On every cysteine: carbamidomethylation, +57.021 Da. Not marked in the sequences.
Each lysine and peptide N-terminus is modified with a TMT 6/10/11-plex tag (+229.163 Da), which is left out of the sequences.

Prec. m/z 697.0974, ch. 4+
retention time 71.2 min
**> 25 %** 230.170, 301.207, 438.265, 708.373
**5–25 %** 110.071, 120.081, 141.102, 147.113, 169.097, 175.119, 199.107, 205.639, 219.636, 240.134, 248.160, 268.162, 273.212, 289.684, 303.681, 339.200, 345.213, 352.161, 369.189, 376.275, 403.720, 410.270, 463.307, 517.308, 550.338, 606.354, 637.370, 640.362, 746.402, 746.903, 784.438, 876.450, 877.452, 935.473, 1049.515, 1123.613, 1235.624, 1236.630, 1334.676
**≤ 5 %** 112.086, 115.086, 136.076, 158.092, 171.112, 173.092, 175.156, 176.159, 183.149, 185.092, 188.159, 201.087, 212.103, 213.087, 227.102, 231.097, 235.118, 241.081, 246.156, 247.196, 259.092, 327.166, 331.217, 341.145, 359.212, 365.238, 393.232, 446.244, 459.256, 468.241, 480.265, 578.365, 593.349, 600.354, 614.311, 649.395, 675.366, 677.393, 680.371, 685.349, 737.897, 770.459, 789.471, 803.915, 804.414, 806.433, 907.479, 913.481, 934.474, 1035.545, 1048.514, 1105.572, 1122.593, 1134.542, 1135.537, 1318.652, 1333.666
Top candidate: AHPAAEEEDDPDRPIEFSSSK [almost certain]
Mods: only the fixed ones
Elemental formula: C114[13C]8H187N29[15N]2O43
Monoisotopic mass: 2784.3608 Da
Precursor mass error: -0.1 ppm
Matched intensity: 66%
Bond coverage: 17 of 20
Protein: Ubiquinol-cytochrome c reductase complex assembly factor 4 (UQCC4, Q4G0I0)
Residues: 36-56
Species: Homo sapiens
Precursor neutral mass: 2784.360 Da
Order not shown by the fragments: E8-D9, P11-D12, P14-I15
Peak identities: 376.275 y1, 463.307 y2, 550.338 y3, 637.370 y4, 784.438 y5, 913.481 y6, 1123.613 y8, 640.362 y9++, 746.402 y11++, 803.915 y12++, 301.207 b1, 438.265 b2, 219.636 b2++, 268.162 b3++, 606.354 b4, 303.681 b4++, 677.393 b5, 339.200 b5++, 806.433 b6, 403.720 b6++, 935.473 b7, 468.241 b7++, 517.308 b3-H2O, 273.212 a1, 410.270 a2, 649.395 a5, 907.479 a7, 141.102 internal PA-CO, 169.097 internal PA, 173.092 internal AE-CO, 185.092 internal DP-CO, 201.087 internal AE, 213.087 internal DP, 231.097 internal EE-CO, 235.118 internal HP, 240.134 internal PAA, 241.081 internal EE-H2O, 259.092 internal EE, 369.189 internal PDR, 110.071 Imm-H, 112.086 Imm-R-NH3, 120.081 Imm-F, 230.170 cleaved tag, 746.903 y11++ iso1, 804.414 y12++ iso1

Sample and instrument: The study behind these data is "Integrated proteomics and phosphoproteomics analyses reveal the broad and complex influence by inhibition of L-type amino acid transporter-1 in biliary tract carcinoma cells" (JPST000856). The sample material stems from Homo sapiens. Conditions of this sample: strain: KKU-100; material: biliary tract cancer cells; extract: whole proteome. enzyme=trypsin. The measurements were made on Q Exactive.